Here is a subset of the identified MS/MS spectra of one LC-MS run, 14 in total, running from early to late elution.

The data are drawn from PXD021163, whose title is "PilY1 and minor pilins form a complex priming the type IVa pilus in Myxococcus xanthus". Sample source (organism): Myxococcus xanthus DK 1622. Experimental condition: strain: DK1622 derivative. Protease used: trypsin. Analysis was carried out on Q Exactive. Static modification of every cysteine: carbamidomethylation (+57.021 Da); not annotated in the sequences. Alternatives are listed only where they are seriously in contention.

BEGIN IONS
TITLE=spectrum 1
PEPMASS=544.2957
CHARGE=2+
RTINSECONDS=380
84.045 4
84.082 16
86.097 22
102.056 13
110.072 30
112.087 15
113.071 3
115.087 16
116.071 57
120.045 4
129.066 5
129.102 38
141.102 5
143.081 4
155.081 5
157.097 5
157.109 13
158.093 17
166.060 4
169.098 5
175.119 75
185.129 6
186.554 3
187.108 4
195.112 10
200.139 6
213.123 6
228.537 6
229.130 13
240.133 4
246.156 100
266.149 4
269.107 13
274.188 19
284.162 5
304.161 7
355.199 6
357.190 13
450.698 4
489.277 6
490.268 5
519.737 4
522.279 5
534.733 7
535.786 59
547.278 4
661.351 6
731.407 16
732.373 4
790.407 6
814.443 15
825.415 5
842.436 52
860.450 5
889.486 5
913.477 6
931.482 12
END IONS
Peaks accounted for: 175.119 is y1+ +R; 246.156 is y2+ +A; 731.407 is y7+; 860.450 is y8+ +E; 931.482 is y9+ +A; 357.190 is b3+ +RAE; 842.436 is b8+; 913.477 is b9+ +A; 157.109 is y1-H2O+; 158.093 is y1-NH3+; 229.130 is y2-NH3+; 825.415 is b8-NH3+; 814.443 is a8+; 535.786 is precursor-NH3++; 185.129 is AI internal; 84.045 is imm. E-H2O; 86.097 is imm. L/I; 102.056 is imm. E; 112.087 is imm. R-NH3
Best match: RAEAIATEAR, 0.99

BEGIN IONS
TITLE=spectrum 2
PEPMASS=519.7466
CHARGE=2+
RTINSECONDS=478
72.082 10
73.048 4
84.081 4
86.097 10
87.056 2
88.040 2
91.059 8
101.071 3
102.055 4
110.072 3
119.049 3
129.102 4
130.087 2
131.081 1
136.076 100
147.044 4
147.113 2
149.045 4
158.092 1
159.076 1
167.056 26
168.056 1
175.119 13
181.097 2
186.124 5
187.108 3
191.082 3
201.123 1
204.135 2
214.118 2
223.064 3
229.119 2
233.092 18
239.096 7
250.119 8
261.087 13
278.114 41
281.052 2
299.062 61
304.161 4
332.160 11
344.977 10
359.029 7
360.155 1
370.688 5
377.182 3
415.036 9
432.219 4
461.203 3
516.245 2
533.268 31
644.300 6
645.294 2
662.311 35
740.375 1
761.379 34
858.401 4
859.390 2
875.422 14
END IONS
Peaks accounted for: 175.119 is y1+ +R; 304.161 is y2+ +E; 432.219 is y3+ +Q; 533.268 is y4+ +T; 662.311 is y5+ +E; 761.379 is y6+ +V; 875.422 is y7+ +N; 278.114 is b2+ +YN; 377.182 is b3+ +V; 158.092 is y1-NH3+; 516.245 is y4-NH3+; 644.300 is y5-H2O+; 858.401 is y7-NH3+; 261.087 is b2-NH3+; 360.155 is b3-NH3+; 250.119 is a2+; 186.124 is NV-CO internal; 201.123 is VE-CO internal; 214.118 is NV internal; 229.119 is VE internal; 72.082 is imm. V; 87.056 is imm. N; 101.071 is imm. Q; 102.055 is imm. E; 136.076 is imm. Y
Best match: YNVETQER, 0.99

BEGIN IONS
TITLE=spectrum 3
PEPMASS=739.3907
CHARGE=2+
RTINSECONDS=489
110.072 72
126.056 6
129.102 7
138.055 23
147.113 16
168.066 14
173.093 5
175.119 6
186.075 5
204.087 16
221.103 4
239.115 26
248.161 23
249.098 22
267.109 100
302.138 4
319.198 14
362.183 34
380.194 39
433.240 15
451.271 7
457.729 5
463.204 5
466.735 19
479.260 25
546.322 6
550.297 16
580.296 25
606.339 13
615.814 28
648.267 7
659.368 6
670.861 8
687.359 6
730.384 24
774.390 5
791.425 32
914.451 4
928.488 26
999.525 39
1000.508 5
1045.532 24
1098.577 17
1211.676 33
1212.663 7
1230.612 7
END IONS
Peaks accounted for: 147.113 is y1+ +K; 248.161 is y2+ +T; 319.198 is y3+ +A; 433.240 is y4+ +N; 546.322 is y5+ +I; 791.425 is y8+ +SSA; 928.488 is y9+ +H; 999.525 is y10+ +A; 1098.577 is y11+ +V; 1211.676 is y12+ +L; 606.339 is y12++; 670.861 is y13++ +E; 267.109 is b2+ +HE; 380.194 is b3+ +L; 479.260 is b4+ +V; 550.297 is b5+ +A; 687.359 is b6+ +H; 774.390 is b7+ +S; 466.735 is b9++ +SA; 1045.532 is b10+ +I; 580.296 is b11++ +N; 1230.612 is b12+ +A; 615.814 is b12++; 129.102 is y1-H2O+; 249.098 is b2-H2O+; 362.183 is b3-H2O+; 914.451 is b9-H2O+; 457.729 is b9-H2O++; 239.115 is a2+; 730.384 is precursor-H2O++; 173.093 is AT internal; 110.072 is imm. H
Best match: HELVAHSSAINATK, 0.99

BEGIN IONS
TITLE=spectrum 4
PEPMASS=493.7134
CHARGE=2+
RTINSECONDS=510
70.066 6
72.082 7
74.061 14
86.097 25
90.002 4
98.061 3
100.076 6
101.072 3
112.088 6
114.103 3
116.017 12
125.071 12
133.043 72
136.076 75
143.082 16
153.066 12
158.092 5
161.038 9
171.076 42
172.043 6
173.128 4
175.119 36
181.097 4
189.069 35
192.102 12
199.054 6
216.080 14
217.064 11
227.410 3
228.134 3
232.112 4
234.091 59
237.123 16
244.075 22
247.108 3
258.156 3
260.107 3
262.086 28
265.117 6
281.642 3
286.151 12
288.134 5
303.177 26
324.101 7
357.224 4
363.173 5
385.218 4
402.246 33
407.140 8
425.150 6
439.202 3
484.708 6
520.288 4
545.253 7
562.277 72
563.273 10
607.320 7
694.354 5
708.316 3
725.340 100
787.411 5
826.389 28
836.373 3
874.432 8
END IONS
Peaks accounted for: 175.119 is y1+ +R; 303.177 is y2+ +Q; 402.246 is y3+ +V; 562.277 is y4+ +C; 281.642 is y4++; 725.340 is y5+ +Y; 363.173 is y5++; 826.389 is y6+ +T; 262.086 is b2+ +CT; 425.150 is b3+ +Y; 158.092 is y1-NH3+; 286.151 is y2-NH3+; 385.218 is y3-NH3+; 545.253 is y4-NH3+; 708.316 is y5-NH3+; 244.075 is b2-H2O+; 407.140 is b3-H2O+; 133.043 is a1+; 234.091 is a2+; 484.708 is precursor-H2O++; 228.134 is VQ internal; 232.112 is CV-CO internal; 237.123 is TY-CO internal; 247.108 is TY-H2O internal; 260.107 is CV internal; 265.117 is TY internal; 324.101 is YC internal; 72.082 is imm. V; 74.061 is imm. T; 101.072 is imm. Q; 112.088 is imm. R-NH3; 136.076 is imm. Y
Best match: CTYCVQR, 0.99

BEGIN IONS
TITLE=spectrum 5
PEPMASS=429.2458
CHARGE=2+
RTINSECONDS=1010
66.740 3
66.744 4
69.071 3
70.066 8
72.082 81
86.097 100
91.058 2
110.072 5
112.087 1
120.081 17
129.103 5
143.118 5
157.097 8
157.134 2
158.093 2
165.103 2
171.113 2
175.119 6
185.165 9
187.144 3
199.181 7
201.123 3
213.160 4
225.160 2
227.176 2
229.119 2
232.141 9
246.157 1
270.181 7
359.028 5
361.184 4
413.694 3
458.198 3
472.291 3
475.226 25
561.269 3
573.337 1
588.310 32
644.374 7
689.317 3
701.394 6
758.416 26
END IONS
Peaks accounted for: 175.119 is y1+ +R; 232.141 is y2+ +G; 361.184 is y3+ +E; 475.226 is y4+ +N; 588.310 is y5+ +I; 701.394 is y6+ +I; 758.416 is y7+ +G; 157.097 is b2+ +VG; 270.181 is b3+ +I; 158.093 is y1-NH3+; 458.198 is y4-NH3+; 129.103 is a2+; 143.118 is GI-CO internal; 171.113 is GI internal; 199.181 is II-CO internal; 227.176 is II internal; 72.082 is imm. V; 86.097 is imm. L/I; 112.087 is imm. R-NH3
Best match: VGIINEGR, 0.99

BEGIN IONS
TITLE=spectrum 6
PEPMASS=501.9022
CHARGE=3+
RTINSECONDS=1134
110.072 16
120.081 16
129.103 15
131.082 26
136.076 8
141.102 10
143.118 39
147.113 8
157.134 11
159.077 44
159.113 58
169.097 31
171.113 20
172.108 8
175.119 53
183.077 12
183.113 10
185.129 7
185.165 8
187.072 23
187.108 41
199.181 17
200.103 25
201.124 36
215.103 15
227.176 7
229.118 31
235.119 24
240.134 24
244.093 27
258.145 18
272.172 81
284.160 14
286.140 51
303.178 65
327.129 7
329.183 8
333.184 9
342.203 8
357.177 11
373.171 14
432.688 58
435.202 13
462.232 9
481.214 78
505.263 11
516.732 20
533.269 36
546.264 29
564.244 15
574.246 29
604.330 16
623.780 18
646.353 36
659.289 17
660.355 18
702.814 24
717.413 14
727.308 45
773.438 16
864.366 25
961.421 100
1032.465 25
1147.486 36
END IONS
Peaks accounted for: 175.119 is y1+ +R; 435.202 is y3+ +ME; 564.244 is y4+ +E; 727.308 is y5+ +Y; 864.366 is y6+ +H; 432.688 is y6++; 961.421 is y7+ +P; 481.214 is y7++; 1032.465 is y8+ +A; 516.732 is y8++; 1147.486 is y9+ +D; 574.246 is y9++; 623.780 is y10++ +V; 702.814 is y12++ +SA; 187.108 is b2+ +VS; 258.145 is b3+ +A; 169.097 is b2-H2O+; 240.134 is b3-H2O+; 159.113 is a2+; 131.082 is SA-CO internal; 143.118 is AV-CO internal; 159.077 is SA internal; 171.113 is AV internal; 187.072 is DA internal; 215.103 is VD internal; 235.119 is PH internal; 286.140 is AVD internal; 357.177 is AVDA internal; 373.171 is SAVD internal; 110.072 is imm. H; 136.076 is imm. Y
Best match: VSAVDAPHYEMER, 0.99

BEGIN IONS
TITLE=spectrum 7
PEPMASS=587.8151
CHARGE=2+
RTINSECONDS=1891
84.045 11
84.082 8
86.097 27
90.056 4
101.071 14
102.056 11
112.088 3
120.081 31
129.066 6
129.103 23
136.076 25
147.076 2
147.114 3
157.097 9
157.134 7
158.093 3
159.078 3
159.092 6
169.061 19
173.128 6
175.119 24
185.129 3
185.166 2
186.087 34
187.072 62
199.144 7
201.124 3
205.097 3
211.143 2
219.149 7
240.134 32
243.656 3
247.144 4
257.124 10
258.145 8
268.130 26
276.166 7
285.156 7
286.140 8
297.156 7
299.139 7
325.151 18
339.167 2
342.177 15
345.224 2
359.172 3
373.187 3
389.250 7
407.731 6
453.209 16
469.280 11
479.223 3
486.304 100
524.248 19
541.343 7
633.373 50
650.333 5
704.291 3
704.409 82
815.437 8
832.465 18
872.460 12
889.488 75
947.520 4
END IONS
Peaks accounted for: 175.119 is y1+ +R; 276.166 is y2+ +T; 389.250 is y3+ +L; 486.304 is y4+ +P; 633.373 is y5+ +F; 704.409 is y6+ +A; 832.465 is y7+ +Q; 889.488 is y8+ +G; 187.072 is b2+ +EG; 286.140 is b3+ +V; 158.093 is y1-NH3+; 469.280 is y4-NH3+; 815.437 is y7-NH3+; 407.731 is y7-H2O++; 872.460 is y8-NH3+; 169.061 is b2-H2O+; 268.130 is b3-H2O+; 325.151 is b4-H2O+; 453.209 is b5-H2O+; 524.248 is b6-H2O+; 102.056 is a1+; 159.078 is a2+; 258.145 is a3+; 129.103 is GV-CO internal; 157.097 is GV internal; 186.087 is GQ internal; 211.143 is PL internal; 257.124 is GQA internal; 285.156 is VGQ internal; 342.177 is GVGQ internal; 84.045 is imm. E-H2O; 86.097 is imm. L/I; 101.071 is imm. Q; 112.088 is imm. R-NH3; 120.081 is imm. F
Best match: EGVGQAFPLTR, 0.99

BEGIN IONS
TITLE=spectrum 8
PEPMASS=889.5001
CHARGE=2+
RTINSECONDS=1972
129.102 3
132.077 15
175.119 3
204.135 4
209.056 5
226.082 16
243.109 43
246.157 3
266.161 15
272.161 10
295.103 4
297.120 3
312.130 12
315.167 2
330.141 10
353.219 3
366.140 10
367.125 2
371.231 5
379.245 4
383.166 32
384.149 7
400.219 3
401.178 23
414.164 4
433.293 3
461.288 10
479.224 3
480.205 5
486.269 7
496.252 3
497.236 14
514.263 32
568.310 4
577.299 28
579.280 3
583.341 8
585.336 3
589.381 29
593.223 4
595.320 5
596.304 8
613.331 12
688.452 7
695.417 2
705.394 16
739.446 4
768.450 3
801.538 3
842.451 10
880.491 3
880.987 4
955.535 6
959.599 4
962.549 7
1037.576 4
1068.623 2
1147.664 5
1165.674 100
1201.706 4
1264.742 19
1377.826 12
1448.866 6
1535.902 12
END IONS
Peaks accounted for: 204.135 is y2+ +GK; 577.299 is y5+ +PFE; 705.394 is y6+ +K; 842.451 is y7+ +H; 955.535 is y8+ +L; 1068.623 is y9+ +I; 1165.674 is y10+ +P; 583.341 is y10++; 1264.742 is y11+ +V; 1377.826 is y12+ +L; 1448.866 is y13+ +A; 1535.902 is y14+ +S; 768.450 is y14++; 243.109 is b2+ +NQ; 330.141 is b3+ +S; 401.178 is b4+ +A; 514.263 is b5+ +L; 613.331 is b6+ +V; 1201.706 is b11+; 129.102 is y1-H2O+; 315.167 is y3-H2O+; 1147.664 is y10-H2O+; 226.082 is b2-NH3+; 312.130 is b3-H2O+; 383.166 is b4-H2O+; 384.149 is b4-NH3+; 496.252 is b5-H2O+; 497.236 is b5-NH3+; 595.320 is b6-H2O+; 596.304 is b6-NH3+; 486.269 is a5+; 585.336 is a6+; 880.491 is precursor-H2O++; 880.987 is precursor-NH3++; 266.161 is HK internal; 272.161 is SAL internal; 371.231 is SALV internal; 379.245 is LHK internal; 400.219 is QSAL internal; 461.288 is PILH internal; 589.381 is PILHK internal
Best match: NQSALVPILHKPFEGK, 0.99

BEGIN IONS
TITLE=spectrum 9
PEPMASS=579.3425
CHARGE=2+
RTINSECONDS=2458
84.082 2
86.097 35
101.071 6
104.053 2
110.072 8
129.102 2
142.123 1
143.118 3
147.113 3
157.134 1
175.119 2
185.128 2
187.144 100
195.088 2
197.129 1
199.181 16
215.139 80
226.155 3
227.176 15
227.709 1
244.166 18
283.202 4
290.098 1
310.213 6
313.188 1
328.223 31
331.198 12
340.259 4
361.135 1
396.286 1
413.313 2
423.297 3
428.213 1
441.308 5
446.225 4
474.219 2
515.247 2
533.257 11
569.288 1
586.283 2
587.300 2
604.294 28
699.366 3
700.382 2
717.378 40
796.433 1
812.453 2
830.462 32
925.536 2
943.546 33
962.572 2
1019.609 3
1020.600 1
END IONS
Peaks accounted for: 147.113 is y1+ +K; 244.166 is y2+ +P; 331.198 is y3+ +S; 446.225 is y4+ +D; 533.257 is y5+ +S; 604.294 is y6+ +A; 717.378 is y7+ +L; 830.462 is y8+ +L; 943.546 is y9+ +L; 215.139 is b2+ +TL; 328.223 is b3+ +L; 441.308 is b4+ +L; 129.102 is y1-H2O+; 226.155 is y2-H2O+; 313.188 is y3-H2O+; 428.213 is y4-H2O+; 515.247 is y5-H2O+; 586.283 is y6-H2O+; 699.366 is y7-H2O+; 812.453 is y8-H2O+; 925.536 is y9-H2O+; 197.129 is b2-H2O+; 310.213 is b3-H2O+; 423.297 is b4-H2O+; 187.144 is a2+; 413.313 is a4+; 157.134 is LA-CO internal; 185.128 is LA internal; 199.181 is LL-CO internal; 227.176 is LL internal; 290.098 is SDS internal; 340.259 is LLL internal; 361.135 is ASDS internal; 84.082 is imm. K-NH3; 86.097 is imm. L/I
Best match: TLLLLASDSPK, 0.99

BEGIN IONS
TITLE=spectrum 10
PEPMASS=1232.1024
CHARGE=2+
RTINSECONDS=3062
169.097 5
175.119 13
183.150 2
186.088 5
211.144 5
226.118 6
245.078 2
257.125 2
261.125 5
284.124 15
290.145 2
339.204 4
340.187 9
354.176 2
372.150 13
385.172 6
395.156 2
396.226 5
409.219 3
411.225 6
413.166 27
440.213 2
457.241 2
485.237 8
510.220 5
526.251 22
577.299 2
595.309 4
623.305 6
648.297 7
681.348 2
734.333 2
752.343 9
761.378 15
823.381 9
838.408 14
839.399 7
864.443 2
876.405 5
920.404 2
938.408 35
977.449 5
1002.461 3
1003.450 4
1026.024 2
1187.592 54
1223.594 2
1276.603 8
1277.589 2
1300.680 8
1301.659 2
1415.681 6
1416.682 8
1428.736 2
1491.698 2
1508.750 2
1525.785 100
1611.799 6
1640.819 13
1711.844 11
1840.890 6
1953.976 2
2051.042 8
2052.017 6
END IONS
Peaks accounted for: 175.119 is y1+ +R; 290.145 is y2+ +D; 648.297 is y5+ +TQE; 761.378 is y6+ +I; 876.405 is y7+ +D; 977.449 is y8+ +T; 1187.592 is y10+ +PL; 1300.680 is y11+ +L; 1428.736 is y12+ +Q; 1525.785 is y13+ +P; 1640.819 is y14+ +D; 1711.844 is y15+ +A; 1840.890 is y16+ +E; 1953.976 is y17+ +L; 2051.042 is y18+ +P; 1026.024 is y18++; 169.097 is b2+ +PA; 284.124 is b3+ +D; 413.166 is b4+ +E; 510.220 is b5+ +P; 623.305 is b6+ +L; 752.343 is b7+ +E; 823.381 is b8+ +A; 938.408 is b9+ +D; 1276.603 is b12+ +PQL; 1508.750 is y13-NH3+; 395.156 is b4-H2O+; 734.333 is b7-H2O+; 920.404 is b9-H2O+; 385.172 is a4+; 595.309 is a6+; 1223.594 is precursor-NH3++; 183.150 is PL-CO internal; 211.144 is PL internal; 226.118 is PQ internal; 245.078 is DE internal; 339.204 is PQL internal; 340.187 is EPL internal; 411.225 is PLEA internal; 526.251 is PLEAD internal
Best match: PADEPLEADPQLPLTDITQEDR, 0.90

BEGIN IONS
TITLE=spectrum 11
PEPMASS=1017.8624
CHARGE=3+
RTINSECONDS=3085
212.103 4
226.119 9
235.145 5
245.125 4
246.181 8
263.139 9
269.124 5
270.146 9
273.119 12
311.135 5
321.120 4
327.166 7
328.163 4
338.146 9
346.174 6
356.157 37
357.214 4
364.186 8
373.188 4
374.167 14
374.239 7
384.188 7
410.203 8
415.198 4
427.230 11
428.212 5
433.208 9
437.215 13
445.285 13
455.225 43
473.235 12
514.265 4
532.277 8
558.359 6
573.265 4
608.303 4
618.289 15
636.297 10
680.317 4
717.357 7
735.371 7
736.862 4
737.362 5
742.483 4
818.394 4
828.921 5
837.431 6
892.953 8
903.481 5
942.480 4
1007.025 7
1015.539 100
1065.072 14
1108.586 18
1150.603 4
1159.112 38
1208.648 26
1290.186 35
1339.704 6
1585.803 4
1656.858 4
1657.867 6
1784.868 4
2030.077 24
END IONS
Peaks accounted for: 246.181 is y2+ +VK; 374.239 is y3+ +Q; 558.359 is y5+ +LA; 742.483 is y7+ +AL; 1657.867 is y15+; 2030.077 is y18+ +PQF; 1015.539 is y18++; 1065.072 is y19++ +V; 1108.586 is y20++ +S; 1159.112 is y21++ +T; 1208.648 is y22++ +V; 1290.186 is y23++ +Y; 1339.704 is y24++ +V; 273.119 is b4+; 374.167 is b5+ +T; 473.235 is b6+ +V; 636.297 is b7+ +Y; 735.371 is b8+ +V; 357.214 is y3-NH3+; 1007.025 is y18-NH3++; 1150.603 is y21-NH3++; 356.157 is b5-H2O+; 455.225 is b6-H2O+; 618.289 is b7-H2O+; 717.357 is b8-H2O+; 818.394 is b9-H2O+; 245.125 is a4+; 346.174 is a5+; 608.303 is a7+; 226.119 is PQ internal; 235.145 is VY-CO internal; 263.139 is VY internal; 364.186 is TVY internal; 373.188 is PQF internal
Best match: SGGATVYVTSVPQFNTTEQRGEALLAQVK, 0.99

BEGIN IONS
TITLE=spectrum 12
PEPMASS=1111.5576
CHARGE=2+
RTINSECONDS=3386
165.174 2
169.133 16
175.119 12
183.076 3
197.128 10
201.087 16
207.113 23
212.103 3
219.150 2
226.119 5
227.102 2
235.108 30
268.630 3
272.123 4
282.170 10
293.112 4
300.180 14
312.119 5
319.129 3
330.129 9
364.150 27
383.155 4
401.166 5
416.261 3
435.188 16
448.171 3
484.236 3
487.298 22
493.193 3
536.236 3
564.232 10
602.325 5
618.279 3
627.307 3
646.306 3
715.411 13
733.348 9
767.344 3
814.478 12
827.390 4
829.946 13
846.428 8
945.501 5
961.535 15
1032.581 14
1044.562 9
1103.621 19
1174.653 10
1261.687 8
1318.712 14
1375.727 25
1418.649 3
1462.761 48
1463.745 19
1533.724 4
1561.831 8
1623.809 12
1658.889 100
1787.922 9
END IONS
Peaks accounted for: 175.119 is y1+ +R; 416.261 is y4+ +AAV; 487.298 is y5+ +A; 602.325 is y6+ +D; 715.411 is y7+ +L; 814.478 is y8+ +V; 1032.581 is y10+ +AF; 1103.621 is y11+ +A; 1174.653 is y12+ +A; 1261.687 is y13+ +S; 1318.712 is y14+ +G; 1375.727 is y15+ +G; 1462.761 is y16+ +S; 1561.831 is y17+ +V; 1658.889 is y18+ +P; 829.946 is y18++; 1787.922 is y19+ +E; 235.108 is b2+ +AY; 364.150 is b3+ +E; 435.188 is b4+ +A; 564.232 is b5+ +E; 207.113 is a2+; 536.236 is a5+; 169.133 is PV-CO internal; 183.076 is EA-H2O internal; 197.128 is PV internal; 201.087 is EA internal; 227.102 is EP internal; 293.112 is YE internal; 312.119 is EAE-H2O internal; 330.129 is EAE internal; 493.193 is YEAE internal
Best match: AYEAEPVSGGSAAAFVLDAAAVR, 0.99

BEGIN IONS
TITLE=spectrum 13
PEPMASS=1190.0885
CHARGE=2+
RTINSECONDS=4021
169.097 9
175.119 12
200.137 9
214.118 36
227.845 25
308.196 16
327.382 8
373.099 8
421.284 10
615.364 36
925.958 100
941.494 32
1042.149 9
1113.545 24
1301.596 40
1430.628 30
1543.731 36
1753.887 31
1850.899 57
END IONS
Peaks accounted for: 175.119 is y1+ +R; 615.364 is y5+; 941.494 is y7+ +YY; 1113.545 is y9+ +GD; 1301.596 is y11+ +GM; 1430.628 is y12+ +E; 1543.731 is y13+ +L; 1753.887 is y15+ +PI; 1850.899 is y16+ +P; 925.958 is y16++; 214.118 is b2+ +VN; 308.196 is PPI internal
Best match: VNLSDPPILEGMGDYYPIMVR, 0.99

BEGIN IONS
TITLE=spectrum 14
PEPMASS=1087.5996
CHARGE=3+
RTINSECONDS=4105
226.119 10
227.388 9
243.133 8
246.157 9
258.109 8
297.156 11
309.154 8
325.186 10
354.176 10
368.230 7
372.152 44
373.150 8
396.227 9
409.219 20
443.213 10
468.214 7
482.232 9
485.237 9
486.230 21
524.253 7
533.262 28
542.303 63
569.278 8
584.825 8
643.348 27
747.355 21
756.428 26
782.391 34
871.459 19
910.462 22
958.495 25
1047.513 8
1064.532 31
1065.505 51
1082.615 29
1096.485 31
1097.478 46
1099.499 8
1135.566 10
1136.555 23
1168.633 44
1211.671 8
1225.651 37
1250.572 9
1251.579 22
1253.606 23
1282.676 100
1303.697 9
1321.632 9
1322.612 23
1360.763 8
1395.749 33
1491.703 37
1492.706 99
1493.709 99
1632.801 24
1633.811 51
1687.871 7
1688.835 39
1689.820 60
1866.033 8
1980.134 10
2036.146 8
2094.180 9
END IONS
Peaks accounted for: 246.157 is y2+ +AR; 542.303 is y5+ +PAQ; 643.348 is y6+ +T; 871.459 is y8+ +DL; 958.495 is y9+ +S; 1168.633 is y11+ +PL; 584.825 is y11++; 1225.651 is y12+ +G; 1282.676 is y13+ +G; 1395.749 is y14+ +L; 1303.697 is y27++; 243.133 is b2+ +EL; 443.213 is b4+ +AE; 756.428 is b7+ +VLT; 1082.615 is b10+ +GLR; 1866.033 is b19+; 2036.146 is b21+ +LG; 297.156 is PAQ internal; 325.186 is LGGP internal
Best match: ELAEVLTGLRPLTSGSGALLGGPLSDLTPAQAR, 0.90
Apparently also in the isolation window: NAADLPVPAAGVPCISNDSFR, charge 2, m/z 1086.03; its peaks: 372.152 is b4+; 409.219 is y3+; 485.237 is b5+; 1251.579 is y11+; 1322.612 is y12+